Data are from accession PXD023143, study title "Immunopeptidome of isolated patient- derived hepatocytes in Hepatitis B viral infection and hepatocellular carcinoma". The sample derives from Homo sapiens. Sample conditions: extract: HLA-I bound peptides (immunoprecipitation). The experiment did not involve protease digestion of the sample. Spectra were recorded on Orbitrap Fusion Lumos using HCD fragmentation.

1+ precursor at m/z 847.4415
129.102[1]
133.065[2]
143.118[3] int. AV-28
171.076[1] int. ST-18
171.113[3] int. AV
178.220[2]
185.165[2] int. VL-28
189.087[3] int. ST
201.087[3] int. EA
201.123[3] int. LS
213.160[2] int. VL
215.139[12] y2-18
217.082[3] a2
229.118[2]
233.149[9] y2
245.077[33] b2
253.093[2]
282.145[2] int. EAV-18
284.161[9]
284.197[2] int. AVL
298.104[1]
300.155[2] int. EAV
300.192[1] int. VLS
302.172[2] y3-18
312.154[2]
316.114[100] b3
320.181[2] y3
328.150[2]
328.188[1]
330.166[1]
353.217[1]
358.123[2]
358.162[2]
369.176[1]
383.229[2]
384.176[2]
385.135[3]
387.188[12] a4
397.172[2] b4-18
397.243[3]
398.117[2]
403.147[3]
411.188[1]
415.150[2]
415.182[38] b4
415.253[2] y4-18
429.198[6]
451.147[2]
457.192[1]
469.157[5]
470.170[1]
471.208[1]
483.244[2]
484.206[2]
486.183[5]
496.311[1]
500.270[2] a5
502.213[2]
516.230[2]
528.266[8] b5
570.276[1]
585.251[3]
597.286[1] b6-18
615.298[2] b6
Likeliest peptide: DEAVLSTI
Probability: 0.98
Monoisotopic mass: 846.4335 Da | Precursor error: +0.9 ppm | Share of listed intensity explained: 75% | Backbone bonds with an ion: 5 of 7 | From protein: GTPase IMAP family member 8 (GIMAP8, Q8ND71) | Taxon: Homo sapiens | Order taken from the database: D1-E2, T7-I8